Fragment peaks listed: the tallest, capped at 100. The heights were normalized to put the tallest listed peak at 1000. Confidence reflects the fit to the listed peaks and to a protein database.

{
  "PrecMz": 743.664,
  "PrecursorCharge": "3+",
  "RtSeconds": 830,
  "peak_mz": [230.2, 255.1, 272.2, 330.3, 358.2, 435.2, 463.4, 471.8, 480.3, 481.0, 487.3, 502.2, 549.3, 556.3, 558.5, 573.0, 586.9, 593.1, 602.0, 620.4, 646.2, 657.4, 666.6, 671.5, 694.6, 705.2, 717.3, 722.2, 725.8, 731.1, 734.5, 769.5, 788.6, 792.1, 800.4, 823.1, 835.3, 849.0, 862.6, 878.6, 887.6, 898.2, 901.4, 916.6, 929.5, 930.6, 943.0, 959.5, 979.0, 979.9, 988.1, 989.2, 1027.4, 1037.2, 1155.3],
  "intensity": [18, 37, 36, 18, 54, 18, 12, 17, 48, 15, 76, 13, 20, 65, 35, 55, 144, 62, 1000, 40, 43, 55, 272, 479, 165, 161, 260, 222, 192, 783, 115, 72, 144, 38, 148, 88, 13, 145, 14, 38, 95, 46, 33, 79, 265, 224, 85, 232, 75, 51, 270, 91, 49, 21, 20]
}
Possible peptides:
* (+229.16)-QES(+79.97)DEESRPQNANYPR (secure, 99%)
Mods: a TMT 6/10/11-plex tag on the N-terminus and phosphorylation on S3
Share of listed intensity explained: 71%
Cleavages seen: 13 of 15
Protein match: Transcription intermediary factor 1-alpha (TRIM24, O15164)
Protein positions: 742-757
Observed mass: 2227.970 Da
Order not shown by the fragments: P9-Q10, P15-R16
Assigned peaks: y2-NH3 255.1; y2 272.2; b1 358.2; y3 435.2; y8^2 480.3; b2 487.3; y4 549.3; b3-H3PO4 556.3; y9^2 558.5; b8-H3PO4^2 586.9; y10^2 602.0; y5 620.4; y11-H2O^2 657.4; y11^2 666.6; b4-H3PO4 671.5; y6-NH3 717.3; y12^2 731.1; y6 734.5; b4 769.5; y13^2 788.6; b12-H3PO4^2 792.1; b5-H3PO4 800.4; y14-H3PO4^2 823.1; b13-H3PO4^2 849.0; y15-H3PO4^2 887.6; b6-H3PO4 929.5; y8 959.5; b15-H3PO4^2 979.0; b6 1027.4

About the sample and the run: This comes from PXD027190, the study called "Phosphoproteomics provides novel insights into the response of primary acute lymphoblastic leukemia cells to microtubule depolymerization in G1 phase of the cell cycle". Derived from Homo sapiens. The protein sample was treated with trypsin for digestion. Source instrument: Orbitrap Fusion Lumos. Expect fragment mass errors of up to 0.5 m/z.